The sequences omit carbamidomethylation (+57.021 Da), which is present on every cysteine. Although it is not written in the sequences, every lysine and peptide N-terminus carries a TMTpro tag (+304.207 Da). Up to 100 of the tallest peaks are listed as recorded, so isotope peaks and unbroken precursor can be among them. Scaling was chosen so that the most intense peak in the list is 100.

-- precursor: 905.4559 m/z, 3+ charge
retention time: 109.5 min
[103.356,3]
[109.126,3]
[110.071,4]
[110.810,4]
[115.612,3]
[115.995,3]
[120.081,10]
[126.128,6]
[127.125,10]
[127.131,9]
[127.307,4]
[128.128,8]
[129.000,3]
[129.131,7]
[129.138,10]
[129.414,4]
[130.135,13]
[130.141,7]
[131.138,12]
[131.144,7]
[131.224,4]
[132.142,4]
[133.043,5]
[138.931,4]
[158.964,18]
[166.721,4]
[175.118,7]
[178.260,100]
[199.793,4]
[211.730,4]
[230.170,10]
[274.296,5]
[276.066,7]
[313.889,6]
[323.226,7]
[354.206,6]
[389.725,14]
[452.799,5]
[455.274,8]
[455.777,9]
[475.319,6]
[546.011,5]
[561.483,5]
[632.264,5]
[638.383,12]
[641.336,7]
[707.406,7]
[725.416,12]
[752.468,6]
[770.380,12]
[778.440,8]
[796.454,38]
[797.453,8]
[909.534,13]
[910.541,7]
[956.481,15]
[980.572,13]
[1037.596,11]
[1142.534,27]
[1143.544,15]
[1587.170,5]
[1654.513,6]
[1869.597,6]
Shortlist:
1. GLYSALAGFCDIGESVEETVHR, probability 99%
Chemical formula: C112[13C]7H185N29[15N]2O39S
Share of listed intensity explained: 55%
Backbone bonds with an ion: 12 of 21
Source protein: NAD(P)H pyrophosphatase NUDT13, mitochondrial (Nudt13, Q8JZU0)
Residues: 223-244
Species: Mus musculus
Peak annotations: 110.071 = imm H, 120.081 = imm F, 126.128 = reporter, 127.125 = reporter, 127.131 = reporter, 128.128 = reporter, 129.131 = reporter, 129.138 = reporter, 130.135 = reporter, 130.141 = reporter, 131.138 = reporter, 131.144 = reporter, 132.142 = reporter, 133.043 = imm C(cam), 175.118 = y1, 276.066 = int CD, 475.319 = b2, 638.383 = b3, 641.336 = y5, 707.406 = b4-H2O, 725.416 = b4, 770.380 = y6, 778.440 = b5-H2O, 796.454 = b5, 797.453 = b5 iso1, 909.534 = b6, 910.541 = b6 iso1, 956.481 = y8, 980.572 = b7, 1037.596 = b8, 1142.534 = y10, 1143.544 = y10 iso1

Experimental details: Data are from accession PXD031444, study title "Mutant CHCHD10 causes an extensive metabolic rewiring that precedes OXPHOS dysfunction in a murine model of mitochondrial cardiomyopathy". Taxonomy: Mus musculus. Experimental condition: material: heart. Proteolytic enzyme: trypsin. Instrument: Orbitrap Fusion Lumos (fragmentation by HCD).